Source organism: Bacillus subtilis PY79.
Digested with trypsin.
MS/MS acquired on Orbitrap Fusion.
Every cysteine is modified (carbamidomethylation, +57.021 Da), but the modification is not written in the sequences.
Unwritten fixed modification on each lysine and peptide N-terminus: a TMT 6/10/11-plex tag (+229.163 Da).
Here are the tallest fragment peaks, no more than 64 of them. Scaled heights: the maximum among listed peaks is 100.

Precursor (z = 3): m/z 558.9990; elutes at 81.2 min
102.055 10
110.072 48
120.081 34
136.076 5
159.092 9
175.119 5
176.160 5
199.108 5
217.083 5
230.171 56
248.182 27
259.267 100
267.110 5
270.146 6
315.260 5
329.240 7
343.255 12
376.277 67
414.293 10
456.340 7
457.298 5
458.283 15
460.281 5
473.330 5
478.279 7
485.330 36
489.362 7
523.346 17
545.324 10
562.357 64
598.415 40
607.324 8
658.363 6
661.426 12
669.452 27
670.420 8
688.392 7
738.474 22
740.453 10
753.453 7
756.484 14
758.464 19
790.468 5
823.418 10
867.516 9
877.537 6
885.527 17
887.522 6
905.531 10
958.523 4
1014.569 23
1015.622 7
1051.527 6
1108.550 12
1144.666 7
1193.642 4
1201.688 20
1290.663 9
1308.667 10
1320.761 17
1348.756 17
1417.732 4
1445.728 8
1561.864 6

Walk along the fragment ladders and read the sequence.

The precursor's neutral mass is 1673.975 Da, given m/z 558.9990 and charge 3+.

With water plus a proton (19.018) as the starting point, the y ladder from the C-terminus reads:
y1 376.277: +357.259 = K(+229.16)
y2 562.357: +186.080 = W
y3 661.426: +99.069 = V
y4 790.468: +129.042 = E
Whole peptide (MH+) minus the last y ion: 884.51 = an unread stretch

b ladder (N-terminus first), start = proton (1.007):
b1 343.255: +342.248 = L/I with the terminal +229.16
b2 414.293: +71.038 = A
b3 485.330: +71.037 = A
b4 598.415: +113.085 = L/I
b5 669.452: +71.037 = A
b6 756.484: +87.032 = S
b7 885.527: +129.043 = E
b8 1014.569: +129.042 = E
Delta mass, final b ion to full peptide (MH+ minus water): 642.40 = an unread stretch

The peptide LAALASEEVWK is the match, with a theoretical mass of 1673.976 Da. The steps do not tell L from I, so the letters chosen there are not shown by the ladders.

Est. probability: 0.99
Fragment ions:
| m/z | ion |
|---|---|
| 102.06 | imm(E) |
| 159.09 | imm(W) |
| 230.17 | whole tag |
| 315.26 | a1 |
| 343.26 | b1 |
| 376.28 | y1 |
| 414.29 | b2 |
| 485.33 | b3 |
| 562.36 | y2 |
| 598.42 | b4 |
| 658.36 | y10-NH3(2+) |
| 661.43 | y3 |
| 669.45 | b5 |
| 738.47 | b6-H2O |
| 756.48 | b6 |
| 790.47 | y4 |
| 867.52 | b7-H2O |
| 885.53 | b7 |
| 1014.57 | b8 |